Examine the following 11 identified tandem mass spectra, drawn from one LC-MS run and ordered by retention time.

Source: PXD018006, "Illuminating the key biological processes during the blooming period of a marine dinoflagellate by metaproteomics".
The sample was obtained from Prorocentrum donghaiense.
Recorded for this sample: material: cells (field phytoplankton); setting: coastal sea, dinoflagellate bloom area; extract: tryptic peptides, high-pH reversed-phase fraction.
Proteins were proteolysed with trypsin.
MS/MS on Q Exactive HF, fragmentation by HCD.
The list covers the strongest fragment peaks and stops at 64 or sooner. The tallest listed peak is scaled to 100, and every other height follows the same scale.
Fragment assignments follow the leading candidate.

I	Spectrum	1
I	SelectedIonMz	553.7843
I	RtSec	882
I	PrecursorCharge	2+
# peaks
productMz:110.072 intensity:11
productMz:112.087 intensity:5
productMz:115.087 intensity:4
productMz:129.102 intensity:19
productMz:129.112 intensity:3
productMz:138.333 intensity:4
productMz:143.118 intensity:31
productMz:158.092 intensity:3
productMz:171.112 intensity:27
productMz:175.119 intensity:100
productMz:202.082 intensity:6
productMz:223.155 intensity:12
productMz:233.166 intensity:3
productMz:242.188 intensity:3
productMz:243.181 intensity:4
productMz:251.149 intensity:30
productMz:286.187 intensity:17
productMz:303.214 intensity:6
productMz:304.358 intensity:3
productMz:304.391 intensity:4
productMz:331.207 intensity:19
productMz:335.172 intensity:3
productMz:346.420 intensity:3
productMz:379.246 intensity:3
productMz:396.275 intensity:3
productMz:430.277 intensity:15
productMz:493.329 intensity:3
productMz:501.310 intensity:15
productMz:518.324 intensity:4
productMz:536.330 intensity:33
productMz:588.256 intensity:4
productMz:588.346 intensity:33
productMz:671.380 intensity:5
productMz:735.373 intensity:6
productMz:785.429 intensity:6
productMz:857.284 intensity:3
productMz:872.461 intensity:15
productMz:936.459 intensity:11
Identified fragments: {"175.119": "y1 +R", "331.207": "y3 +GV", "430.277": "y4 +V", "501.310": "y5 +A", "588.346": "y6 +S", "735.373": "y7 +M[Oxidation]", "936.459": "y9 +SN", "171.112": "b2 +VA", "158.092": "y1-NH3", "671.380": "y7-CH4SO", "785.429": "y8-CH4SO", "872.461": "y9-CH4SO", "143.118": "a2", "202.082": "SN internal", "112.087": "imm(R-NH3)", "129.112": "imm(R)"}
Top candidate: VASNM[Oxidation]SAVGVR
Estimated probability: 99%
Molecular formula: C44H79N15O16S; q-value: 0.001; Observed mass: 1105.554 Da

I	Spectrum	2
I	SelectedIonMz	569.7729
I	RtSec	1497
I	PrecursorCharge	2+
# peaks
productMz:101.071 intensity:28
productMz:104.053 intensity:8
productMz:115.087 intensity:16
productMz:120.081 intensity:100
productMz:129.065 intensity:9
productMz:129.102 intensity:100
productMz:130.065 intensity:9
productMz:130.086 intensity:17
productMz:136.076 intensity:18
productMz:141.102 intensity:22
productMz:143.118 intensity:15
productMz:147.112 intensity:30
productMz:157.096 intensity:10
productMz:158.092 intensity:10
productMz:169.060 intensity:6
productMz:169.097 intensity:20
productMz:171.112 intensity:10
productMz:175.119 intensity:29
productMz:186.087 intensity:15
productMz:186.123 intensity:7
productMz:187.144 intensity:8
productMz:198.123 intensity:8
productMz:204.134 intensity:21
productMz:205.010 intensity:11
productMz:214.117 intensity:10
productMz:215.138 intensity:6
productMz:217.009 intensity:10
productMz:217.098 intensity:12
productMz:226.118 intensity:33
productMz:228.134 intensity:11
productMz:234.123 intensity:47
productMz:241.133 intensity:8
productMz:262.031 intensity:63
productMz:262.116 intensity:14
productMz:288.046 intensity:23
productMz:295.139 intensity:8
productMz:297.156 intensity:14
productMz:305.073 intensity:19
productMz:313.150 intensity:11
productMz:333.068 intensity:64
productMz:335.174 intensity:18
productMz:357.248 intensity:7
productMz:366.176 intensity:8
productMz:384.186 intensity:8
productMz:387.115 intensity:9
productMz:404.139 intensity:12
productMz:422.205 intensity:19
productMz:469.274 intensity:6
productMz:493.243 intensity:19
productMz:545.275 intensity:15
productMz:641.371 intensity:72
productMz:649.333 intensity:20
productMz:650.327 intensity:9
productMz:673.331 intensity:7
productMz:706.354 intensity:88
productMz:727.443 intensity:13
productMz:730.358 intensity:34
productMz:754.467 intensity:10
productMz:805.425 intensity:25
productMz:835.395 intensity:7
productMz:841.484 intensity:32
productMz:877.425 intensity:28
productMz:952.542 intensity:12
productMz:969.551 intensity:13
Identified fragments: {"175.119": "y1 +R", "545.275": "y5", "673.331": "y6 +Q", "730.358": "y7 +G", "877.425": "y8 +F", "262.116": "b2 +NF", "158.092": "y1-NH3", "234.123": "a2", "101.071": "imm(Q)", "120.081": "imm(F)"}
Top candidate: NFFGQGGQQR
Estimated probability: 99%
Molecular formula: C49H71N17O15; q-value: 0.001; Observed mass: 1137.531 Da

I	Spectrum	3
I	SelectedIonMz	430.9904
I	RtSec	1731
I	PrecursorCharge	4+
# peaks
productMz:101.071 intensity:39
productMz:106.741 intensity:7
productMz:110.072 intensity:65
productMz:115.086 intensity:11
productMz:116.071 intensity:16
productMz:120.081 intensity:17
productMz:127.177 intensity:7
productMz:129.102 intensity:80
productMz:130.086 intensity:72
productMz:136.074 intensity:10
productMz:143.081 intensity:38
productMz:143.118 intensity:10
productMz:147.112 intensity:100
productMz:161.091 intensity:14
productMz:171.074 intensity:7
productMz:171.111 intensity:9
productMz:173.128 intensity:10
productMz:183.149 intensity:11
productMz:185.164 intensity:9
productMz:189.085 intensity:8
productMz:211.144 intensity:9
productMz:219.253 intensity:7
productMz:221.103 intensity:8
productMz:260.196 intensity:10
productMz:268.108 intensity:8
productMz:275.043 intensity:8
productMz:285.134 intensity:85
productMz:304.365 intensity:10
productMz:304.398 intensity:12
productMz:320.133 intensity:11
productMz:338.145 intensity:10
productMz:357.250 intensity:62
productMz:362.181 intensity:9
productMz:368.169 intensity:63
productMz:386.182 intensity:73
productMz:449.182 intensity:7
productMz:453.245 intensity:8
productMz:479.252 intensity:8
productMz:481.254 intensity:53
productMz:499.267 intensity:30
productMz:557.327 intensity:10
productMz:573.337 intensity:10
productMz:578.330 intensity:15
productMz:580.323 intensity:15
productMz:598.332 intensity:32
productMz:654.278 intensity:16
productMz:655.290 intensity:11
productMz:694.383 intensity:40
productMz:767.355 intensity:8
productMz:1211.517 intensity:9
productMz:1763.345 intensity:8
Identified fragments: {"147.112": "y1 +K", "260.196": "y2 +L", "357.250": "y3 +P", "557.327": "y5 +AE", "694.383": "y6 +H", "285.134": "b2 +FH", "386.182": "b3 +T", "499.267": "b4 +I", "598.332": "b5 +V", "129.102": "y1-H2O", "130.086": "y1-NH3", "453.245": "y8-H2O++", "368.169": "b3-H2O", "481.254": "b4-H2O", "580.323": "b5-H2O", "161.091": "ST-CO internal", "171.074": "ST-H2O internal", "183.149": "PL-CO internal", "189.085": "ST internal", "211.144": "PL internal", "320.133": "HAE-H2O internal", "338.145": "HAE internal", "101.071": "imm(Q)", "110.072": "imm(H)", "120.081": "imm(F)"}
Top candidate: FHTIVISTQHAEPLK
Estimated probability: 99%
Molecular formula: C79H125N21O22; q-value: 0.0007; Observed mass: 1719.932 Da

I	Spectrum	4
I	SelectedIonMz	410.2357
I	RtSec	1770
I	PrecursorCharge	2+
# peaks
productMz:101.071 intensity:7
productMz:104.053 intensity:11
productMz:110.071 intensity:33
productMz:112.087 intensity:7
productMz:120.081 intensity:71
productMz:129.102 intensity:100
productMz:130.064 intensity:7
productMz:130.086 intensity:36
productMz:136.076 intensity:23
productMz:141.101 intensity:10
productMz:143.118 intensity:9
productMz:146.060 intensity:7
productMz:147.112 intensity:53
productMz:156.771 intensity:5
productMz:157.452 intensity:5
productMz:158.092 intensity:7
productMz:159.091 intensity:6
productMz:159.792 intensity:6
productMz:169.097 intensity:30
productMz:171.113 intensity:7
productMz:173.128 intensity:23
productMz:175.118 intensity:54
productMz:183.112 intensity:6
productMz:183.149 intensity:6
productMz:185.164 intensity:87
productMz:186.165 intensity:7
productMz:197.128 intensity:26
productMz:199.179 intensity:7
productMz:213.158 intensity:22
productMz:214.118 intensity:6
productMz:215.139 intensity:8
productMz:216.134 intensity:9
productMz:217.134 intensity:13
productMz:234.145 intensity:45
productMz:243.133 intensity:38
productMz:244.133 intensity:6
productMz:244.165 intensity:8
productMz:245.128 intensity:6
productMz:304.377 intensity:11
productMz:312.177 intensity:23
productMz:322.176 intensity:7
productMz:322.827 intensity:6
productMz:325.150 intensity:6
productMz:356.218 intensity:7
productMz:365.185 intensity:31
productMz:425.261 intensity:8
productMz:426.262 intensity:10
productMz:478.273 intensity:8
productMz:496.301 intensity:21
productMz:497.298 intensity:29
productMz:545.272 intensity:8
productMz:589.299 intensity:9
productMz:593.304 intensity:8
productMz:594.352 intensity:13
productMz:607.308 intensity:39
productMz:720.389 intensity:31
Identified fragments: {"147.112": "y1 +K", "234.145": "y2 +S", "365.185": "y3 +M", "478.273": "y4 +L", "607.308": "y5 +E", "720.389": "y6 +L", "213.158": "b2 +VL", "129.102": "y1-H2O", "130.086": "y1-NH3", "216.134": "y2-H2O", "589.299": "y5-H2O", "185.164": "a2", "356.218": "LEL internal", "104.053": "imm(M)"}
Top candidate: VLELMSK
Estimated probability: 99%
Molecular formula: C36H66N8O11S; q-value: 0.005; Observed mass: 818.457 Da

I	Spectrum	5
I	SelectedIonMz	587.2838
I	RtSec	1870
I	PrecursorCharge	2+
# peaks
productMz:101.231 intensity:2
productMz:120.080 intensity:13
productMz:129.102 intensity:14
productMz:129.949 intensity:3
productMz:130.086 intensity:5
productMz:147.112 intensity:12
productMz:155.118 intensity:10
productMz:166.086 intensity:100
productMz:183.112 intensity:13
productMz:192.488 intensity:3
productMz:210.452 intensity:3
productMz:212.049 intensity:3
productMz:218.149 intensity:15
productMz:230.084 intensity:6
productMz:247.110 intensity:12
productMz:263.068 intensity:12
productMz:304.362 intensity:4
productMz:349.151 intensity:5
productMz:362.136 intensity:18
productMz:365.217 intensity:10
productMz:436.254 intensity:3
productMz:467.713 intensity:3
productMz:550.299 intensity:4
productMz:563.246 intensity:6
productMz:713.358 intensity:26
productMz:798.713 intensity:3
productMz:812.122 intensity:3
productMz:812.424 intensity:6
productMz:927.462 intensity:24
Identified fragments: {"147.112": "y1 +K", "218.149": "y2 +A", "365.217": "y3 +F", "436.254": "y4 +A", "550.299": "y5 +N", "713.358": "y6 +Y", "812.424": "y7 +V", "927.462": "y8 +D", "247.110": "b2 +VM[Oxidation]", "362.136": "b3 +D", "129.102": "y1-H2O", "130.086": "y1-NH3", "183.112": "b2-CH4SO", "263.068": "M[Oxidation]D internal", "349.151": "YNA internal", "120.080": "imm(F)"}
Top candidate: VM[Oxidation]DVYNAFAK
Estimated probability: 99%
Molecular formula: C53H80N12O16S; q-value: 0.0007; Observed mass: 1172.553 Da

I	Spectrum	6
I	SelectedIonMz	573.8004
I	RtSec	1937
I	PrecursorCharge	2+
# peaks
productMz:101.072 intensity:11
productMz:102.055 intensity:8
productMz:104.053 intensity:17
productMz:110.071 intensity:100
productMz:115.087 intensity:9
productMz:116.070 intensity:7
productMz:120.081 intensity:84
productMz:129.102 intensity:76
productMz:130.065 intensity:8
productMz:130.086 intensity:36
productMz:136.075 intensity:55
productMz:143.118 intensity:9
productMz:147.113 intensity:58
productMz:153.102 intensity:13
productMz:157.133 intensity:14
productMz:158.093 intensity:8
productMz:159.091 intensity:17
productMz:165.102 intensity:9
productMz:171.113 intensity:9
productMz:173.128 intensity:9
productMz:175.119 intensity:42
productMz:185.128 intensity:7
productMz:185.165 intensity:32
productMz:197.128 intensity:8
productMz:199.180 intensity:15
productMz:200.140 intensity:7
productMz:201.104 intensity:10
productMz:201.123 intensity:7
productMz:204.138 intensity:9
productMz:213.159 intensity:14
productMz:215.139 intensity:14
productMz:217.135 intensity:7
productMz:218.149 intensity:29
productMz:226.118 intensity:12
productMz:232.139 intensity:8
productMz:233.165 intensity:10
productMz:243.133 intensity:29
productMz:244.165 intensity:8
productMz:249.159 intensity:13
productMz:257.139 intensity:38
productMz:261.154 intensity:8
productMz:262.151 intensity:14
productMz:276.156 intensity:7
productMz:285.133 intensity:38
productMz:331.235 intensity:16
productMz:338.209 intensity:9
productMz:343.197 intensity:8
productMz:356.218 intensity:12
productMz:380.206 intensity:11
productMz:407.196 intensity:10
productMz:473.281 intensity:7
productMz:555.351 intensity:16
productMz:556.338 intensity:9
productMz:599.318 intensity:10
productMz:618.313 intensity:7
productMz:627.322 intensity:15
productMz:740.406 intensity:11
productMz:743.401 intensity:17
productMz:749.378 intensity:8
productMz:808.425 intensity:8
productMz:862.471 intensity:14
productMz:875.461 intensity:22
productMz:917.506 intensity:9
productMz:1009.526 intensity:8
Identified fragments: {"147.113": "y1 +K", "276.156": "y2 +E", "407.196": "y3 +M", "749.378": "y7", "862.471": "y8 +L", "1009.526": "y9 +F", "285.133": "b2 +HF", "627.322": "b6", "740.406": "b7 +L", "129.102": "y1-H2O", "130.086": "y1-NH3", "380.206": "b3-H2O", "257.139": "a2", "343.197": "LSAA internal", "102.055": "imm(E)", "104.053": "imm(M)", "110.071": "imm(H)", "120.081": "imm(F)"}
Top candidate: HFLSAALMEK
Estimated probability: 99%
Molecular formula: C52H83N13O14S; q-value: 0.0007; Observed mass: 1145.586 Da

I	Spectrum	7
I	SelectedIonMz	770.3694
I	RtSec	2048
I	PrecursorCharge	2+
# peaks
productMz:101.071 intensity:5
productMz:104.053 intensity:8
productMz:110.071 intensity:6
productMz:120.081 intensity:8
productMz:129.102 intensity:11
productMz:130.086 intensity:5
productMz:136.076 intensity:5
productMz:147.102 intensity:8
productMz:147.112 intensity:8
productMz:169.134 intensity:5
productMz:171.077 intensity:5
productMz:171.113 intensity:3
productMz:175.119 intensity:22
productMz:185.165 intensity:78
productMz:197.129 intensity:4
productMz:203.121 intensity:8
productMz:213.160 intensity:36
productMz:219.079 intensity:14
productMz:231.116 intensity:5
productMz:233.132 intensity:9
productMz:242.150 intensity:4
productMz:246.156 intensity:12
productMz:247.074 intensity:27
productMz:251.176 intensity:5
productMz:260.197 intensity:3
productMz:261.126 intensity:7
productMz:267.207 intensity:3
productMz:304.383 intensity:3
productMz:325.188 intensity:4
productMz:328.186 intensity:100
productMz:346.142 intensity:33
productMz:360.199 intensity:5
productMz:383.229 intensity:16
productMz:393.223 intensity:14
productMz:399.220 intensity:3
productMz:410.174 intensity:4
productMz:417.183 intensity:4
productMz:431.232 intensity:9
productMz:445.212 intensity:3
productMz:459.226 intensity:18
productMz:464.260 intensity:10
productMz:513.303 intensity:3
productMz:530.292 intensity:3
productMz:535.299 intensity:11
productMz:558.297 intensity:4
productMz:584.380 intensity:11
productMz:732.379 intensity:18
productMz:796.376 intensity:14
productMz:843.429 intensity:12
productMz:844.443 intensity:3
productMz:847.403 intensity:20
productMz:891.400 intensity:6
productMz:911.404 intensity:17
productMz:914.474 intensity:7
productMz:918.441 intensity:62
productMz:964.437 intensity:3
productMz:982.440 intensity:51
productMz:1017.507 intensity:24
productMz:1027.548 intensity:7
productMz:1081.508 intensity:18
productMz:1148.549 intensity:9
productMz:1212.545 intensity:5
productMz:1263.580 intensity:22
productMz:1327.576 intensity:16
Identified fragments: {"175.119": "y1 +R", "246.156": "y2 +A", "393.223": "y3 +F", "464.260": "y4 +A", "535.299": "y5 +A", "796.376": "y7 +NM[Oxidation]", "911.404": "y8 +D", "982.440": "y9 +A", "1081.508": "y10 +V", "1212.545": "y11 +M", "1327.576": "y12 +D", "213.160": "b2 +LV", "328.186": "b3 +D", "459.226": "b4 +M", "558.297": "b5 +V", "732.379": "y7-CH4SO", "847.403": "y8-CH4SO", "918.441": "y9-CH4SO", "964.437": "y9-H2O", "1017.507": "y10-CH4SO", "1148.549": "y11-CH4SO", "1263.580": "y12-CH4SO", "185.165": "a2", "431.232": "a4", "171.113": "VA internal", "203.121": "MV-CO internal", "219.079": "M[Oxidation]A internal", "231.116": "MV internal", "247.074": "DM internal", "346.142": "VDM internal", "417.183": "DMVA internal", "445.212": "VDMV internal", "104.053": "imm(M)", "120.081": "imm(F)"}
Top candidate: LVDMVADNM[Oxidation]AAFAR
Estimated probability: 99%
Molecular formula: C65H106N18O21S2; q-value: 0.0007; Observed mass: 1538.724 Da

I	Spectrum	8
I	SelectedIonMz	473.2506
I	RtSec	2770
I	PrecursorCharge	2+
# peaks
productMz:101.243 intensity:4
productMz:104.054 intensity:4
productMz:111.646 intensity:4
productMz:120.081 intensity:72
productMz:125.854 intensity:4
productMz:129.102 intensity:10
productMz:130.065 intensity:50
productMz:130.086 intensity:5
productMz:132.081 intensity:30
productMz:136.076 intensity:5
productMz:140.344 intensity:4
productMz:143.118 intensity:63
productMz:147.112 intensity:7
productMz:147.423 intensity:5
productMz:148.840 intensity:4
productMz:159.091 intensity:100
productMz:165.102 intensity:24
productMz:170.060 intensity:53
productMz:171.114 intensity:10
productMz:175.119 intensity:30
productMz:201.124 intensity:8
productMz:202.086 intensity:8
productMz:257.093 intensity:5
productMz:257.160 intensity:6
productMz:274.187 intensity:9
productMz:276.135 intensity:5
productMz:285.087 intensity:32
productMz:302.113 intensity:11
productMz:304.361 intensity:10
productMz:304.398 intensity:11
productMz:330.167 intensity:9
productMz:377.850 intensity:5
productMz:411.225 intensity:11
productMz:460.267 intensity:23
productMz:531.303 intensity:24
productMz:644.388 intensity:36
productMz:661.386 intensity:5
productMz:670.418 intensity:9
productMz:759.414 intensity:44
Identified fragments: {"175.119": "y1 +R", "274.187": "y2 +V", "460.267": "y3 +W", "531.303": "y4 +A", "644.388": "y5 +L", "759.414": "y6 +D", "302.113": "b2 +WD", "257.160": "y2-NH3", "159.091": "imm(W)"}
Top candidate: WDLAWVR
Estimated probability: 99%
Molecular formula: C46H64N12O10; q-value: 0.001; Observed mass: 944.487 Da

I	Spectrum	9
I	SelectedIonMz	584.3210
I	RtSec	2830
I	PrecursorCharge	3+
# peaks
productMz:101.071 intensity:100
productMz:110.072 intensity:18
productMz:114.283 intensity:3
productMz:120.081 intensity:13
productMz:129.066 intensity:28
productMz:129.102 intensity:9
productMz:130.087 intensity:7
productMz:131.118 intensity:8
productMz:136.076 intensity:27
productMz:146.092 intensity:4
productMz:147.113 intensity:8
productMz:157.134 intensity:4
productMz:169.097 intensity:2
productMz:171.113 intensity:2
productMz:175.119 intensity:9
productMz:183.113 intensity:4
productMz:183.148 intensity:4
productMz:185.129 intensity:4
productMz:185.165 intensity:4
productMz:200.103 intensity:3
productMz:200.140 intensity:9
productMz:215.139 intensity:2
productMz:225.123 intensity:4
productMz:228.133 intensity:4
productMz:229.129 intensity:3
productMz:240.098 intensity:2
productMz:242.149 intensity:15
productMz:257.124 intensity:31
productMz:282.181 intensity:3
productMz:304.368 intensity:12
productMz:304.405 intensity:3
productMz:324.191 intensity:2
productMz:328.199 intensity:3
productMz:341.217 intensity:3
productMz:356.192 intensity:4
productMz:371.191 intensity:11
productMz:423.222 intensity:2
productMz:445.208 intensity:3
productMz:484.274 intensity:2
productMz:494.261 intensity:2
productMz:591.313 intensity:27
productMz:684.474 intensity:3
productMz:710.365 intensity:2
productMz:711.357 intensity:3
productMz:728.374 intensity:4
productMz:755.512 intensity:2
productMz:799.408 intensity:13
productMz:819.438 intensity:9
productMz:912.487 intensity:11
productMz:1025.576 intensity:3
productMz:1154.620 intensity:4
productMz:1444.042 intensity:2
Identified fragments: {"147.113": "y1 +K", "423.222": "y3 +FE", "494.261": "y4 +A", "591.313": "y5 +P", "728.374": "y6 +H", "799.408": "y7 +A", "912.487": "y8 +L", "1025.576": "y9 +L", "1154.620": "y10 +E", "129.066": "b2 +GA", "257.124": "b3 +Q", "356.192": "b4 +V", "129.102": "y1-H2O", "130.087": "y1-NH3", "710.365": "y6-H2O", "240.098": "b3-NH3", "101.071": "a2", "229.129": "a3", "328.199": "a4", "157.134": "LA-CO internal", "169.097": "PA internal", "185.129": "LA internal", "200.103": "AQ internal", "200.140": "QV-CO internal", "228.133": "QV internal", "242.149": "LQ internal", "341.217": "QVL internal", "371.191": "LQE internal", "445.208": "PAFE internal", "484.274": "LQEL internal", "110.072": "imm(H)", "120.081": "imm(F)"}
Top candidate: GAQVLQELLAHPAFEK
Estimated probability: 99%
Molecular formula: C80H127N21O23; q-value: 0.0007; Observed mass: 1749.941 Da

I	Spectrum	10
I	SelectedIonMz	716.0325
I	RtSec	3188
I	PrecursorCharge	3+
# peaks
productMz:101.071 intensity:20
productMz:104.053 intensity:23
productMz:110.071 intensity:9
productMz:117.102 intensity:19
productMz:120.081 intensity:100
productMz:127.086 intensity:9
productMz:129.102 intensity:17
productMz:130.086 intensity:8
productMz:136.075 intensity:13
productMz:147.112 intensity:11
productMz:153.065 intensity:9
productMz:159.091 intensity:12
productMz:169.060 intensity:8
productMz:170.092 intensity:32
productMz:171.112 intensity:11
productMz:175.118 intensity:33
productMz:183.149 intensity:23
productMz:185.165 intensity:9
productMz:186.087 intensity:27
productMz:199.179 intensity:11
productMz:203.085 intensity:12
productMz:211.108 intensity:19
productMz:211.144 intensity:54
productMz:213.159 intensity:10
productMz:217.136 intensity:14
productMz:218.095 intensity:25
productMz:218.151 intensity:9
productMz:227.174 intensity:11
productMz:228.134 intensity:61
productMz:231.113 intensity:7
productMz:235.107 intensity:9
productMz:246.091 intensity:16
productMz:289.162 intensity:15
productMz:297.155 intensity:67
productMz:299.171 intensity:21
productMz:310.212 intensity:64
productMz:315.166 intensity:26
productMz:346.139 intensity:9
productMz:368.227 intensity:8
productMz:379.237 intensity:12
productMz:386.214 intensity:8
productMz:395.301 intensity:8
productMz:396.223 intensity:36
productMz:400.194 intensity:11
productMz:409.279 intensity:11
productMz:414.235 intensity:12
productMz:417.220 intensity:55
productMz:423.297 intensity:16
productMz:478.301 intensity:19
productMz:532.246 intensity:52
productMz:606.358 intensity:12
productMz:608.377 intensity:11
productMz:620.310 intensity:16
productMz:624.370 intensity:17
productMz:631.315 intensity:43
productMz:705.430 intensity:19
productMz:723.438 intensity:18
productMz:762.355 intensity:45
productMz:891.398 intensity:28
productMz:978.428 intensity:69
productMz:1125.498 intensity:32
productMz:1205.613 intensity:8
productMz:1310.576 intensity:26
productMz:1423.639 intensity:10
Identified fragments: {"175.118": "y1 +R", "289.162": "y2 +N", "417.220": "y3 +Q", "532.246": "y4 +D", "631.315": "y5 +V", "762.355": "y6 +M", "891.398": "y7 +E", "978.428": "y8 +S", "1125.498": "y9 +F", "1310.576": "y11 +GQ", "228.134": "b2 +VQ", "315.166": "b3 +S", "414.235": "b4 +V", "624.370": "b6 +PL", "723.438": "b7 +V", "400.194": "y3-NH3", "211.108": "b2-NH3", "297.155": "b3-H2O", "396.223": "b4-H2O", "606.358": "b6-H2O", "705.430": "b7-H2O", "171.112": "IG internal", "183.149": "PL-CO internal", "185.165": "LV-CO internal", "186.087": "GQ internal", "211.144": "PL internal", "213.159": "LV internal", "235.107": "FS internal", "299.171": "IGQ internal", "310.212": "VPL internal", "409.279": "VPLV internal", "423.297": "PLVI internal", "608.377": "PLVIGQ internal", "101.071": "imm(Q)", "104.053": "imm(M)", "120.081": "imm(F)"}
Top candidate: VQSVPLVIGQFSEMVDQNR
Estimated probability: 90%
Molecular formula: C93H152N26O30S; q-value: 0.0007; Observed mass: 2145.076 Da

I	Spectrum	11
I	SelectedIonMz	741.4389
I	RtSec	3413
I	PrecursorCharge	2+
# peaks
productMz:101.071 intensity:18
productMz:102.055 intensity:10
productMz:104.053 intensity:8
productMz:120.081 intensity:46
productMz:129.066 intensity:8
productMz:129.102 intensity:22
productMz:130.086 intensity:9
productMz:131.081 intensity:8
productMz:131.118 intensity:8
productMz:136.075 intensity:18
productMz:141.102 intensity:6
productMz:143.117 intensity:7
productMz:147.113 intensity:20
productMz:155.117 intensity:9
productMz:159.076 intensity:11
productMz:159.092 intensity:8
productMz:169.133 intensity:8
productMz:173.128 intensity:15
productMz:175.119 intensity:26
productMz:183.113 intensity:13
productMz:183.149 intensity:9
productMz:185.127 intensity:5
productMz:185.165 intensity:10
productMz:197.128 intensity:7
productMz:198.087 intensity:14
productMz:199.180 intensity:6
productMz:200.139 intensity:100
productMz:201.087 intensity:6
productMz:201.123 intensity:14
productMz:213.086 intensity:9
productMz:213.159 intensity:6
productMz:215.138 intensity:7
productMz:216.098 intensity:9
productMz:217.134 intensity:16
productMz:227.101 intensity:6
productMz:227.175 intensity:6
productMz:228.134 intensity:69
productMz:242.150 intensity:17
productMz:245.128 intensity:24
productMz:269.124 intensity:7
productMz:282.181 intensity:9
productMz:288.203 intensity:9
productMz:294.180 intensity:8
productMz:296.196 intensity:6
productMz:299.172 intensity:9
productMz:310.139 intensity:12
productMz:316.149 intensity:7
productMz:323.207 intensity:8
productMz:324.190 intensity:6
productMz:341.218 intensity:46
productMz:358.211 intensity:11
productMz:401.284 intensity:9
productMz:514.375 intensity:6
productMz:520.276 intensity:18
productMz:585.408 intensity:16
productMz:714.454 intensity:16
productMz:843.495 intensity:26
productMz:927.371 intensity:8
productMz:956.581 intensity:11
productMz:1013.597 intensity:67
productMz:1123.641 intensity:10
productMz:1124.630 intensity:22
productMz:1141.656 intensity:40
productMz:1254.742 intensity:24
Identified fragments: {"175.119": "y1 +R", "288.203": "y2 +L", "401.284": "y3 +L", "514.375": "y4 +L", "585.408": "y5 +A", "714.454": "y6 +E", "843.495": "y7 +E", "956.581": "y8 +L", "1013.597": "y9 +G", "1141.656": "y10 +Q", "1254.742": "y11 +L", "228.134": "b2 +NL", "341.218": "b3 +L", "1123.641": "y10-H2O", "1124.630": "y10-NH3", "323.207": "b3-H2O", "324.190": "b3-NH3", "200.139": "a2", "185.127": "AL internal", "199.180": "LL-CO internal", "201.087": "EA internal", "227.175": "LL internal", "242.150": "LQ internal", "299.172": "LQG internal", "101.071": "imm(Q)", "102.055": "imm(E)"}
Top candidate: NLLQGLEEALLLR
Estimated probability: 99%
Molecular formula: C66H116N18O20; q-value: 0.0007; Observed mass: 1480.863 Da